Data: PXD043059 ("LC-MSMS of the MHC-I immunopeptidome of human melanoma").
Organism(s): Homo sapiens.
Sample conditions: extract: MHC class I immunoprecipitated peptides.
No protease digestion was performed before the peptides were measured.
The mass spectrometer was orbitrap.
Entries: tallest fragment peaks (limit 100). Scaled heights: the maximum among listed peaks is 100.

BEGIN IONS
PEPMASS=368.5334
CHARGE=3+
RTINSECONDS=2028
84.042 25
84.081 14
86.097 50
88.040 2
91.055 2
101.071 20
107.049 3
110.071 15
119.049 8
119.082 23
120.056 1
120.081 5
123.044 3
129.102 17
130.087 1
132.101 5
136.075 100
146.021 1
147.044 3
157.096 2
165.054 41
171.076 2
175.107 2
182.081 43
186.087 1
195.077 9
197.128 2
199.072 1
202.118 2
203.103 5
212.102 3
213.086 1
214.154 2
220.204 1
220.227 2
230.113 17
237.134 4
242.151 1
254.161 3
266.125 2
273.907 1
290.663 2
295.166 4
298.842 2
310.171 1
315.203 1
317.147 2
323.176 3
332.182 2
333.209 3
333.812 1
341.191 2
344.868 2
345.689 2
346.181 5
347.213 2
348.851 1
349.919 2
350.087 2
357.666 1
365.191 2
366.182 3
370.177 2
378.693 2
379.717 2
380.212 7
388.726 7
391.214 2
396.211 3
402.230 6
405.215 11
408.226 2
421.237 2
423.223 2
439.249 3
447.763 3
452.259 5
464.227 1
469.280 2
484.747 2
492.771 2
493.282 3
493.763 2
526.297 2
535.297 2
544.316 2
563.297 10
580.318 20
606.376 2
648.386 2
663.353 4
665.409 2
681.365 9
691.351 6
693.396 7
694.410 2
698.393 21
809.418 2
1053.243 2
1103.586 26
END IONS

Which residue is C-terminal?
That is tyrosine (Y).

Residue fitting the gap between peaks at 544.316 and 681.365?
For a gap of 137.049, the match is histidine (H), with residue mass 137.059.

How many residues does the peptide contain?
The peptide is 9 residues long.

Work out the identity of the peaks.
Imm-K-17 = 84.081, Imm-L/I = 86.097, Imm-Q = 101.071, Imm-H = 110.071, Imm-Y = 136.075, y1 = 182.081, a2 = 202.118, b2-18 = 212.102, b2-17 = 213.086, internal QL-28 = 214.154, b2 = 230.113, internal VH = 237.134, internal QL = 242.151, internal HQ = 266.125, y2 = 295.166, internal SKV = 315.203, b3 = 317.147, b6-18(2+) = 332.182, b6(2+) = 341.191, internal VHQ = 365.191, b7-18(2+) = 396.211, b7(2+) = 405.215, y3 = 423.223, internal SKVH = 452.259, y8-18(2+) = 492.771, b5-18 = 526.297, b5 = 544.316, b6-18 = 663.353, b6 = 681.365, b7 = 809.418, parent = 1103.586

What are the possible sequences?
TQSKVHQLY
Confidence: near certain, 99%

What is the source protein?
Dynactin subunit 2 (DCTN2, Q13561), residues 305 to 313.

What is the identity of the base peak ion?
The ion Imm-Y accounts for m/z 136.075: the immonium ion of tyrosine.